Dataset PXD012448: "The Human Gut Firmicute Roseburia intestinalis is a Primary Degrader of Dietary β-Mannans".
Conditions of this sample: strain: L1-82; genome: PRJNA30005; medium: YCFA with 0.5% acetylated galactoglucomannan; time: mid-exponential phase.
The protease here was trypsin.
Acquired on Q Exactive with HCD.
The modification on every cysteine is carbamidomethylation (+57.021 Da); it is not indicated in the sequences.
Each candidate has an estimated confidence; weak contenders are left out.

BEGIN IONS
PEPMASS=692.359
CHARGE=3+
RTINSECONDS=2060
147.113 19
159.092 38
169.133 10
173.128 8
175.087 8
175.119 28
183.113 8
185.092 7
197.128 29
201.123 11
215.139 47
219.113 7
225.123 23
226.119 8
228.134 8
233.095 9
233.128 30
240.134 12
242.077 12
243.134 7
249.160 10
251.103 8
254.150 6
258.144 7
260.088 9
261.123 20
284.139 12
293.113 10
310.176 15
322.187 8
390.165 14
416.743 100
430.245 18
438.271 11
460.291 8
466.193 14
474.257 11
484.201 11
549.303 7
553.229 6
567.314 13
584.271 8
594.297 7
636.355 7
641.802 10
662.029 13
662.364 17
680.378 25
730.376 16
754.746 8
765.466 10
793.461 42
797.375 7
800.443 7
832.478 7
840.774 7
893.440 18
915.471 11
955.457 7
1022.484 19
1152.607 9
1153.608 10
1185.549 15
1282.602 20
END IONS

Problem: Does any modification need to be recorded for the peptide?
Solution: No, nothing to report.

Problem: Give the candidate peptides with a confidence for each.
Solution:
* KAFLYGLPYEYYEKYK - 99%

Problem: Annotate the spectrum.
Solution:
y1 147.113
y2 310.176
y3 438.271
y4 567.314
y5 730.376
y6 893.440
y7 1022.484
y8 1185.549
y9 1282.602
y9 2+ 641.802
b4 460.291
b6 680.378
b7 793.461
y4-H2O 549.303
y8-H2O 2+ 584.271
b2-NH3 183.113
b6-H2O 662.364
a7 765.466
internal PYE 390.165
internal PYEY 553.229

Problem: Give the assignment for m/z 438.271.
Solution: m/z 438.271 is due to y3, that is, the last 3 residues (KYK), charge 1+.

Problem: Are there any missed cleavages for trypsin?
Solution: 2 found, after K1 and K14.

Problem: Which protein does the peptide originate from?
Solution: Acetate kinase (ackA, C7GEX0), residues 157 to 172.